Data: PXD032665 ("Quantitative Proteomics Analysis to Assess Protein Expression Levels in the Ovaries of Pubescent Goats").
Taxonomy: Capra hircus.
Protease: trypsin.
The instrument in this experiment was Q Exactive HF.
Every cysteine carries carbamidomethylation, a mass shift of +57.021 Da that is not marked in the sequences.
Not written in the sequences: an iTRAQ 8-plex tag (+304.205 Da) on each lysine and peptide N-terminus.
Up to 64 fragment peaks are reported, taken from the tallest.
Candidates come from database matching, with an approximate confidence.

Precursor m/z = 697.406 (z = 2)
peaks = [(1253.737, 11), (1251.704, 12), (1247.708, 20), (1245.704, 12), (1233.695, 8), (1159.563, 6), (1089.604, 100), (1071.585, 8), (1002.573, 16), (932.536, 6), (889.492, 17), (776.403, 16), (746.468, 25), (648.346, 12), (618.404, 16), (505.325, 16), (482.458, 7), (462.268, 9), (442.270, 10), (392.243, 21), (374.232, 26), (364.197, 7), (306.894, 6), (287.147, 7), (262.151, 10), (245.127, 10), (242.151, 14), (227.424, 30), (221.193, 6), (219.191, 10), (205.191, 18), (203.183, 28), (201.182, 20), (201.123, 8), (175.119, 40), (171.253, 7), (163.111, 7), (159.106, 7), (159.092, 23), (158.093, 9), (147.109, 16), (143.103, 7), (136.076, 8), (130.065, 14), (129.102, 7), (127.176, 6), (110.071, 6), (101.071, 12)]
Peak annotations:
* 175.119 = y(1)
* 262.151 = y(2)
* 462.268 = y(4)
* 648.346 = y(5)
* 776.403 = y(6)
* 889.492 = y(7)
* 1002.573 = y(8)
* 392.243 = b(1)
* 505.325 = b(2)
* 618.404 = b(3)
* 746.468 = b(4)
* 932.536 = b(5)
* 158.093 = y(1)-NH3
* 245.127 = y(2)-NH3
* 101.071 = imm Q
* 159.092 = imm W
First choice: SLLQWVTSR
How sure: 0.99
Modifications: only the fixed ones | Formula: C56[13C]7H104N17[15N]O17 | Calculated mass: 1392.8032 Da | Matched intensity: 36% | Bonds covered: 7 of 8 | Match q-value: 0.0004 | Measured neutral mass: 1392.797 Da | Residues whose order the peaks leave open: V6-T7